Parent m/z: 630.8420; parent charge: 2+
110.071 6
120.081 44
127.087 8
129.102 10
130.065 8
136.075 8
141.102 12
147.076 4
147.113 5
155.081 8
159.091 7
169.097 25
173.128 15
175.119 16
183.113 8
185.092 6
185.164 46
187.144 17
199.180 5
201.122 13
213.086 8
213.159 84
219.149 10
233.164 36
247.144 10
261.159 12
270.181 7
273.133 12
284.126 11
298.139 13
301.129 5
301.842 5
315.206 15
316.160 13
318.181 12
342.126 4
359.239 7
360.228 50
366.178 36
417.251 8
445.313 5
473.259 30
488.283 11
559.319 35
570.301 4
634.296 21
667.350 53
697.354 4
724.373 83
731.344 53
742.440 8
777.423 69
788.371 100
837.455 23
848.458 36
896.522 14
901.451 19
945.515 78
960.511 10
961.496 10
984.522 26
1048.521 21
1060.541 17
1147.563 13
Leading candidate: IVFIGPPGSAM[+15.9949]R (confidence 0.99)
Chemical formula: C57H93N15O15S | Mass error: -0.1 ppm | Matched intensity: 51% | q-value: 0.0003 | Protein match: Biotin carboxylase (SMACR_09567, A0A8S8ZG96) | Measured neutral mass: 1259.669 Da
Peak labels: y1 at 175.119, y6 at 634.296, y7 at 731.344, y7++ at 366.178, y8 at 788.371, y9 at 901.451, y10 at 1048.521, b2 at 213.159, b3 at 360.228, y6-CH4SO at 570.301, y7-CH4SO at 667.350, y8-CH4SO at 724.373, y9-CH4SO at 837.455, y10-CH4SO at 984.522, a2 at 185.164, internal FIG at 318.181, internal VFIG at 417.251, Imm-F at 120.081
Another precursor seems to contribute: LSDPAFAAEALR, 2+, precursor 630.83. Ions: b2 at 201.122, y3 at 359.239, y4 at 488.283, y5 at 559.319, y7 at 777.423, y8 at 848.458, y9 at 945.515, y10 at 1060.541

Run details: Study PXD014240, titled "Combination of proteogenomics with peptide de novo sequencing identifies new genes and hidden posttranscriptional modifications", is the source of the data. Species of origin: Sordaria macrospora. Sample conditions: strain: R19027 (wild type); genotype: wild type; genome: PRJNA391581; material: mycelium; time: 7 days; medium: BMM liquid medium; method: trypsin digestion, pH 8. Enzyme used for proteolysis: trypsin.